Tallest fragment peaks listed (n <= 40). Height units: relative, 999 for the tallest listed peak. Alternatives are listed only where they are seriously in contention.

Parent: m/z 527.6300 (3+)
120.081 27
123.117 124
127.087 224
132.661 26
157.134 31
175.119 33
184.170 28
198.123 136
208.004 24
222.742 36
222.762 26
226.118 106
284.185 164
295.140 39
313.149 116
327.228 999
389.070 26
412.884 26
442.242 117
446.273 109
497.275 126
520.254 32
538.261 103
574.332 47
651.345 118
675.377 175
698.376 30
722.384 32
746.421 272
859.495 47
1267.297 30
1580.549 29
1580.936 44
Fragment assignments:
175.119,y1 +R
446.273,y4 +AVT
574.332,y5 +Q
675.377,y6 +T
746.421,y7 +A
859.495,y8 +I
226.118,b2 +(cam)-PA
538.261,b5 +PSQ
651.345,b6 +L
722.384,b7 +A
520.254,b5-18
127.087,a1
198.123,a2
295.140,int(PSQ-18)
313.149,int(PSQ)
497.275,int(PSQLA)
Candidates, best first:
#1 (cam)-PAPSQLAIATQAVTR (70%)
#2 other (30%)

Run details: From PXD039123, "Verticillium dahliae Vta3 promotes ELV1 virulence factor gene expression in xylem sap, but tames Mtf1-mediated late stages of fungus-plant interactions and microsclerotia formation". The specimen is from Verticillium dahliae JR2. Conditions of this sample: strain: JR2; material: mycelium; medium: potato dextrose medium; time: 5 days growth; extract: GFP-Trap pull-down eluate. Digestion: trypsin. The experiment used Q Exactive HF as its mass spectrometer. These are deconvoluted peaks, so an ion of higher charge, the precursor included, can appear at its 1+ m/z.